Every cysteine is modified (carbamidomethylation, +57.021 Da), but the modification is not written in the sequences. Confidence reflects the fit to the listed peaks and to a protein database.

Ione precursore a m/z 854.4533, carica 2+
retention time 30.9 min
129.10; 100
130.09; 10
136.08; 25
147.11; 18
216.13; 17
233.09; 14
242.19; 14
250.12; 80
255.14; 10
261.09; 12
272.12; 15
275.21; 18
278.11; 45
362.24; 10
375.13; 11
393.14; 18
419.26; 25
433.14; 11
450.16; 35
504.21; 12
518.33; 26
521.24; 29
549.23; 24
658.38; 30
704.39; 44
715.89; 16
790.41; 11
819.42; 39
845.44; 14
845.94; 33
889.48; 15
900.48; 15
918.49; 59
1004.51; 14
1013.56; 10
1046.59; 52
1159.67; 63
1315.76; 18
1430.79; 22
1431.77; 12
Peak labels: {"y_1-H2O": 129.10, "y_1-NH3": 130.09, "Imm-Y": 136.08, "y_1": 147.11, "internal-SK": 216.13, "internal-LK": 242.19, "a_2": 250.12, "b_2-NH3": 261.09, "internal-DGV": 272.12, "y_2": 275.21, "b_2": 278.11, "y_3": 362.24, "b_3-H2O": 375.13, "b_3": 393.14, "y_4": 419.26, "b_4-NH3": 433.14, "b_4": 450.16, "y_5": 518.33, "a_5": 521.24, "b_5": 549.23, "y_13²⁺": 658.38, "y_7": 704.39, "y_14²⁺": 715.89, "b_7": 790.41, "y_8": 819.42, "precursor-H2O²⁺": 845.44, "precursor-NH3²⁺": 845.94, "b_8": 889.48, "y_9-H2O": 900.48, "y_9": 918.49, "b_9": 1004.51, "y_10": 1046.59, "y_11": 1159.67, "y_13": 1315.76, "y_14": 1430.79}
Peptide call: NYDGVLKVDGEVGSKK
Confidence: almost certain
Mods: none
Error: +4.8 ppm
Bonds covered: 13 of 15
Protein: Fructose-bisphosphate aldolase (fbaA, A0ABY6I8X1)
Location: 291-306
Organism: Streptomyces peucetius
Residues whose order the peaks leave open: N1-Y2, G10-E11

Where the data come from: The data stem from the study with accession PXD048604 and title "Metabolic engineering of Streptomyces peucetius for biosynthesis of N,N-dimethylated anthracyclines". The specimen is from Streptomyces peucetius subsp. caesius. The proteins underwent trypsin digestion. The instrument in this experiment was Q Exactive HF; ions were fragmented by HCD.